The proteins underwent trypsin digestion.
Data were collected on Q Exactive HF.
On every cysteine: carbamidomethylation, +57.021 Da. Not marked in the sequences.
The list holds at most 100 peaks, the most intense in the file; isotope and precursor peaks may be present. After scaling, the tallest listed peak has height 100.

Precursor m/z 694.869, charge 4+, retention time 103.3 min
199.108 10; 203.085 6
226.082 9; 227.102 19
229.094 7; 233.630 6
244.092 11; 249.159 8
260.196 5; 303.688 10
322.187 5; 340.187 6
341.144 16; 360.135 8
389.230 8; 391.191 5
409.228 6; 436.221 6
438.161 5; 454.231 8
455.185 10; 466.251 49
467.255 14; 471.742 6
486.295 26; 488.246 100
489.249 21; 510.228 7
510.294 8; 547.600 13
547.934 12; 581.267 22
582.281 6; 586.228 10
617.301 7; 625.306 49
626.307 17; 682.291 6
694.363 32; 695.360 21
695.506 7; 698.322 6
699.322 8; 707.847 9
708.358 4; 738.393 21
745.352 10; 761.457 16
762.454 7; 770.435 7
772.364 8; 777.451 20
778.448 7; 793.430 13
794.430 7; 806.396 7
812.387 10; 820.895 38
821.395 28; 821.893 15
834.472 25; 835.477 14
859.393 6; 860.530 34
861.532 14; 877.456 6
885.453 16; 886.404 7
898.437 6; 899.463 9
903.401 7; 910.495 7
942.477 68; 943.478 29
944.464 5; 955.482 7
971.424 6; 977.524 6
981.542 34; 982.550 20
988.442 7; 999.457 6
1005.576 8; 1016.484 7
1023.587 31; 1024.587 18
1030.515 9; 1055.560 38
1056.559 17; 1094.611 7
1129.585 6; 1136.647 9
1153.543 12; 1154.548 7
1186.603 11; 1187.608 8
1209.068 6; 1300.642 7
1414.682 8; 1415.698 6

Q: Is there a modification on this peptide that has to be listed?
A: Negative.

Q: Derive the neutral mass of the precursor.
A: Take the m/z, subtract 1.00728, multiply what remains by 4, and you get 2775.447 Da.

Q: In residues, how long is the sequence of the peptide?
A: Peptide length = 24 residues.

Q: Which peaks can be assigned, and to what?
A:
199.11,int PE-CO
227.10,int PE
229.09,int NN
340.19,int LPE
360.14,int NNM
391.19,y3
455.19,int PENN
471.74,y8 2+
488.25,y4
489.25,y4 13C
547.60,y14 3+
547.93,y14 3+ 13C
586.23,int PENNM
625.31,y5
626.31,y5 13C
707.85,y12 2+
738.39,y6
761.46,b7
762.45,b7 13C
772.36,y13 2+
812.39,y14-NH3 2+
820.90,y14 2+
821.40,y14 2+ 13C
821.89,y14 2+ 13C2
860.53,b8
861.53,b8 13C
885.45,y7
942.48,y8
943.48,y8 13C
1005.58,b9-H2O
1023.59,b9
1024.59,b9 13C
1055.56,y9
1056.56,y9 13C
1186.60,y10
1187.61,y10 13C
1300.64,y11
1414.68,y12

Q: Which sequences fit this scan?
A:
1. LKLTGTFVYLPENNMLGFIHPSER	secure, 99%
Probably co-isolated: ENPIYNQEIFGPVASIYK/3 at m/z 694.69, with b2 244.09, b3 341.14, b4 454.23, y4 510.29, y7 777.45, y8 834.47, b7 859.39, y9 981.54, b8 988.44